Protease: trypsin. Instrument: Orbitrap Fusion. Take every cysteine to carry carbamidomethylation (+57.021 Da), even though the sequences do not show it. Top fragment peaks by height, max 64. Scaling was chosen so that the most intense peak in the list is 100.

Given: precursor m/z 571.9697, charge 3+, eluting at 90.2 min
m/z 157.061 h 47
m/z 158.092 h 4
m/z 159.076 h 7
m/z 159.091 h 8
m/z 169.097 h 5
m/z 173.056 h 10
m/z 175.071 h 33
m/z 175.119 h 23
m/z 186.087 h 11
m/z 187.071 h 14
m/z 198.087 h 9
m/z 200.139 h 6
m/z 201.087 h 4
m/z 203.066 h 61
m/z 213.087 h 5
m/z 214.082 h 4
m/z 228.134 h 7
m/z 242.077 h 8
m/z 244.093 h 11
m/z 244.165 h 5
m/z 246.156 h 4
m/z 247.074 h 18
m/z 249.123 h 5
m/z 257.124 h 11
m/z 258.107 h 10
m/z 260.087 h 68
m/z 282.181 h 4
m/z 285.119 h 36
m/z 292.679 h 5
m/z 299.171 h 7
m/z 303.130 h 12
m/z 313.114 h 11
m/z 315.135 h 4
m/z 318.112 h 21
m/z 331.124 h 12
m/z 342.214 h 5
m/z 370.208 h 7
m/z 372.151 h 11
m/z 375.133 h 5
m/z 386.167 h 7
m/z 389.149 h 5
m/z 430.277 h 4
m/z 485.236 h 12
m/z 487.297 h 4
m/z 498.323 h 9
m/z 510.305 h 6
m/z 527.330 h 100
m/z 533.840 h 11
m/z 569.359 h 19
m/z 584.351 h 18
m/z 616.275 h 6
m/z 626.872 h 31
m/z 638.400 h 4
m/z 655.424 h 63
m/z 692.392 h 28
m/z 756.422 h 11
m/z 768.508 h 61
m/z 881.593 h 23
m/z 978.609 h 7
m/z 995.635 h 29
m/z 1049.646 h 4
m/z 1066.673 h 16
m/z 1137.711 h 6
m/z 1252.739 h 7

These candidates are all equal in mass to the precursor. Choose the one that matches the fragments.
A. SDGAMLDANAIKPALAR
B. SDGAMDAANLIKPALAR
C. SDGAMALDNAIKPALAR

SDGAMDAANLIKPALAR, labeled B. b and y ions matched: 13 for A, 20 for B and 13 for C.

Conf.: 0.99
Labelled peaks: [(158.092, "y1-NH3"), (159.076, "int DA-CO"), (169.097, "int PA"), (173.056, "int DG"), (175.071, "a2"), (175.119, "y1"), (186.087, "int AN"), (187.071, "int DA"), (200.139, "int NL-CO"), (203.066, "b2"), (228.134, "int NL"), (242.077, "b3-H2O"), (244.093, "int DGA"), (246.156, "y2"), (247.074, "int MD"), (257.124, "int AAN"), (258.107, "int DAA"), (260.087, "b3"), (282.181, "int PAL"), (299.171, "int ANL"), (303.130, "a4"), (313.114, "b4-H2O"), (318.112, "int AMD"), (331.124, "b4"), (342.214, "y3-NH3"), (370.208, "int AANL"), (372.151, "int DAAN"), (375.133, "int DGAM"), (389.149, "int AMDA"), (430.277, "y4"), (498.323, "y9++"), (510.305, "y5-NH3"), (527.330, "y5"), (533.840, "y10++"), (569.359, "y11++"), (626.872, "y12++"), (638.400, "y6-NH3"), (655.424, "y6"), (692.392, "y13++"), (756.422, "y15++"), (768.508, "y7"), (881.593, "y8"), (978.609, "y9-NH3"), (995.635, "y9"), (1049.646, "y10-NH3"), (1066.673, "y10"), (1137.711, "y11"), (1252.739, "y12")]